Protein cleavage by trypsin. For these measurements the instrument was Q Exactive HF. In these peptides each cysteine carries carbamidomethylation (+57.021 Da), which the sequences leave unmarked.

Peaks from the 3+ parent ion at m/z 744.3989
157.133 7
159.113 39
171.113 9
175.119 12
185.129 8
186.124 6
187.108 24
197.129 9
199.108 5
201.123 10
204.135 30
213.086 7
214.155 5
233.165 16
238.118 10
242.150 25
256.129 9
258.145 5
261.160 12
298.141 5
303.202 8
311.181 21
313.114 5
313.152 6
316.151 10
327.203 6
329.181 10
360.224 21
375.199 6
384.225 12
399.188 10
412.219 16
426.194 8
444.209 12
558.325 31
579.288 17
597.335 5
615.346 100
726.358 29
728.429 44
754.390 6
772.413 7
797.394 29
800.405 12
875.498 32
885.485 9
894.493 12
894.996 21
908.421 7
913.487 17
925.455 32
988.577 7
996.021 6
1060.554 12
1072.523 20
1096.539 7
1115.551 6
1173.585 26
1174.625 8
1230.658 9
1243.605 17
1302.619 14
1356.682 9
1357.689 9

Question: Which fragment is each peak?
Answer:
171.113 → internal GI
186.124 → y2-H2O+
187.108 → y2-NH3+
199.108 → internal PT
201.123 → internal IS
204.135 → y2+
213.086 → internal DP
214.155 → a3+
233.165 → internal FL-CO
238.118 → internal PTG-H2O
242.150 → b3+
256.129 → internal PTG
258.145 → internal GIS
261.160 → internal FL
298.141 → internal ISD-H2O
303.202 → y3+
311.181 → internal PGR
313.152 → internal GPTG
316.151 → internal ISD
329.181 → b4+
360.224 → y4+
412.219 → internal PTGVG
426.194 → b5-H2O+
444.209 → b5+
558.325 → y6+
597.335 → y7-H2O+
615.346 → y7+
728.429 → y8+
754.390 → b8+
800.405 → b16-NH3++
875.498 → y9+
885.485 → y18-H2O++
894.493 → y18++
894.996 → y18++ 13C
988.577 → y10+
1096.539 → b12+
1243.605 → b13+
1356.682 → b14+
1357.689 → b14+ 13C

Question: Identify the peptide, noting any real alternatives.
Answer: {"AGISDPGRPTGSFLFLGPTGVGK": "very strong, 99%"}

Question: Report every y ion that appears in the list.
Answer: y2, y3, y4, y6, y7, y8, y9, y10 and y18.

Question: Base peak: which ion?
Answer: Ion y7+ is the peak at m/z 615.346: the last 7 residues (GPTGVGK), charge 1+.

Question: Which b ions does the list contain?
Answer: b3, b4, b5, b8, b12, b13 and b14.

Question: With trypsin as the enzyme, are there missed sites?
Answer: It has none.